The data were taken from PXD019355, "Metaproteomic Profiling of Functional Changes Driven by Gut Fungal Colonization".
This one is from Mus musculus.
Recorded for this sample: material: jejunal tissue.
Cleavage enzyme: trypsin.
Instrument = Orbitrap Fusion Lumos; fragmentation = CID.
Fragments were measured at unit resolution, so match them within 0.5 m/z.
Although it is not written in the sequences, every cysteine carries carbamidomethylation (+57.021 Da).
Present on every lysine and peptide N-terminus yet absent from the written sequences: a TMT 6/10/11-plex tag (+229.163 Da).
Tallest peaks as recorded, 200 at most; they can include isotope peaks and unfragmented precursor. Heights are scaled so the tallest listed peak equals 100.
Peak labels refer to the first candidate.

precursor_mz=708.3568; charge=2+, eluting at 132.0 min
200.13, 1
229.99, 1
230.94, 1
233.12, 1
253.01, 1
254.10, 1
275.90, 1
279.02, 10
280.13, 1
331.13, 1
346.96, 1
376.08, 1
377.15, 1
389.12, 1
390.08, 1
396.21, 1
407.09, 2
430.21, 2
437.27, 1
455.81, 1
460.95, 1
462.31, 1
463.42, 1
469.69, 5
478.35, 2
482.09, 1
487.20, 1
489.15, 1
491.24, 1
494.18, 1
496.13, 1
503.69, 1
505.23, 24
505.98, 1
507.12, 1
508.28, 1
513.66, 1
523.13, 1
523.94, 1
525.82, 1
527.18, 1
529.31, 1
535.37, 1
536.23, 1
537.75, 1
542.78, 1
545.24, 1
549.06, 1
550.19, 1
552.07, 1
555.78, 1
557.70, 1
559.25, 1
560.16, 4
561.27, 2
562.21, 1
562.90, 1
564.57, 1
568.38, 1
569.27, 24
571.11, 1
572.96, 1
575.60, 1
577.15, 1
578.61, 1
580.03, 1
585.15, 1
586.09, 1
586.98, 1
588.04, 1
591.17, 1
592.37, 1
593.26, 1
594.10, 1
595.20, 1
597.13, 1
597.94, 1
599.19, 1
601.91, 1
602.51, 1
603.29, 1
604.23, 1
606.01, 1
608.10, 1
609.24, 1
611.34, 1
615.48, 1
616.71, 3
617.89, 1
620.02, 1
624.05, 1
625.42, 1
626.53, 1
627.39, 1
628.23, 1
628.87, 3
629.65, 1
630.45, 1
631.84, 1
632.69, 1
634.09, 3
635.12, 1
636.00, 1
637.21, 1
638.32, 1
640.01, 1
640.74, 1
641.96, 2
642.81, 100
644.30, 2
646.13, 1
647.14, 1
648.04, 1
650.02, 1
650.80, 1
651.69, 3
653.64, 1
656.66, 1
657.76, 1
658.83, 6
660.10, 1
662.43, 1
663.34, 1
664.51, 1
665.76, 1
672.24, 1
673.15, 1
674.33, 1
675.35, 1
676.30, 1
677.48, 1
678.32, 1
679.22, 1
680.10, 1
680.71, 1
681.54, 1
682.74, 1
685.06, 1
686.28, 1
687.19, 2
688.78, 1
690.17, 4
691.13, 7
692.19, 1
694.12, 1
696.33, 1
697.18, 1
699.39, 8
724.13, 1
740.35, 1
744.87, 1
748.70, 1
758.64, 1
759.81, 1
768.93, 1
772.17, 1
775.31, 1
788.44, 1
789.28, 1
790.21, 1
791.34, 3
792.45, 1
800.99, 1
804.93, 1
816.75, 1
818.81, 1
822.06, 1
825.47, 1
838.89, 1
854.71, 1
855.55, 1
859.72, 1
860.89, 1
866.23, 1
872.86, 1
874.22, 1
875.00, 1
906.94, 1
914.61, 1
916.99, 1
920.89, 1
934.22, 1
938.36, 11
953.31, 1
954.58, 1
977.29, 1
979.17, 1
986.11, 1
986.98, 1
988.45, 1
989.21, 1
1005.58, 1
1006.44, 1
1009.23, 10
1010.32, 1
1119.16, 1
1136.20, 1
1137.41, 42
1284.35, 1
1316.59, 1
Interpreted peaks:
- 279.02: y2
- 407.09: y3
- 791.34: b5
- 938.36: b6
- 1009.23: b7
- 1137.41: b8
- 699.39: precursor-H2O++
- 792.45: b5 isotope
- 1010.32: b7 isotope
Putative IDs:
1. TVMDDFAQFL (99%)
Modified residues: only the fixed ones | Error: -1.1 ppm | Intensity explained: 23% | Bond coverage: 4 of 9 | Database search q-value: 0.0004 | Order not fixed by the main ion series: T1-D5, F9-L10